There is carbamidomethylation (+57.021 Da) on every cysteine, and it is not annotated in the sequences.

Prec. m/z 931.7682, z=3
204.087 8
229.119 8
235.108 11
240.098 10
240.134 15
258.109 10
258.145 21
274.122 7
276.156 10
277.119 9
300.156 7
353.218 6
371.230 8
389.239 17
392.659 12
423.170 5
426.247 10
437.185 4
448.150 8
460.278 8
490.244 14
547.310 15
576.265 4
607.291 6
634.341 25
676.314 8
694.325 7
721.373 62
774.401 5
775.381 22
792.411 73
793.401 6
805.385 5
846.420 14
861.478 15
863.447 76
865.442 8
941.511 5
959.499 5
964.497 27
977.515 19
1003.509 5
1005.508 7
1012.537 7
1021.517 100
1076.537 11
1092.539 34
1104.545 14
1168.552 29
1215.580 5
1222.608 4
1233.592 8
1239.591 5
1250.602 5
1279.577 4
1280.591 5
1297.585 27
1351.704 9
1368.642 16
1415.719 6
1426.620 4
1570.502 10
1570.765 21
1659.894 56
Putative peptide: EKLCYVALDFEQEM[+15.9949]GTAASSSALEK
Match confidence: 99%
Alternatives: none found
Calculated monoisotopic mass: 2792.2885 Da; Intensity explained: 73%; Backbone bonds with an ion: 18 of 24; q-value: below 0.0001; Observed mass: 2792.283 Da; Order taken from the database: E1-K2, C4-Y5, V6-L8, F10-E11, E24-K25
Matched peaks:
204.087 8 unknown
229.119 8 internal LD
235.108 11 unknown
240.098 10 internal EQ-H2O
240.134 15 b2-H2O
258.109 10 internal EQ
258.145 21 b2
274.122 7 internal LC
276.156 10 y2
277.119 9 internal FE
300.156 7 internal ALD
353.218 6 b3-H2O
371.230 8 b3
389.239 17 y3
392.659 12 unknown
423.170 5 internal CYV
426.247 10 unknown
437.185 4 internal LCY
448.150 8 unknown
460.278 8 y4
490.244 14 unknown
547.310 15 y5
576.265 4 y12-NH3++
607.291 6 unknown
634.341 25 y6
676.314 8 b5-H2O
694.325 7 b5
721.373 62 y7
774.401 5 y8-H2O
775.381 22 b6-H2O
792.411 73 y8
793.401 6 unknown
805.385 5 unknown
846.420 14 b7-H2O
861.478 15 unknown
863.447 76 y9
865.442 8 unknown
941.511 5 unknown
959.499 5 b8-H2O
964.497 27 y10
977.515 19 b8
1003.509 5 y11-H2O
1005.508 7 unknown
1012.537 7 unknown
1021.517 100 y11
1076.537 11 unknown
1092.539 34 b9
1104.545 14 unknown
1168.552 29 y12
1215.580 5 unknown
1222.608 4 unknown
1233.592 8 y13-CH4SO
1239.591 5 unknown
1250.602 5 unknown
1279.577 4 y13-H2O
1280.591 5 y13-H2O 13C
1297.585 27 y13
1351.704 9 unknown
1368.642 16 b11
1415.719 6 unknown
1426.620 4 unknown
1570.502 10 unknown
1570.765 21 unknown
1659.894 56 unknown
Likely interfering peptide: AM[+15.9949]NDPEIASILSDPAM[+15.9949]R [z=2] - 448.150 is b4, 490.244 is y4, 805.385 is y7, 1005.508 is y9, 1076.537 is y10, 1415.719 is y13

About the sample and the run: The sample is from Schistosoma mansoni. Experimental condition: material: esophageal fragment; time: adult, 45 days after mouse infection. The peptides come from proteins digested with trypsin.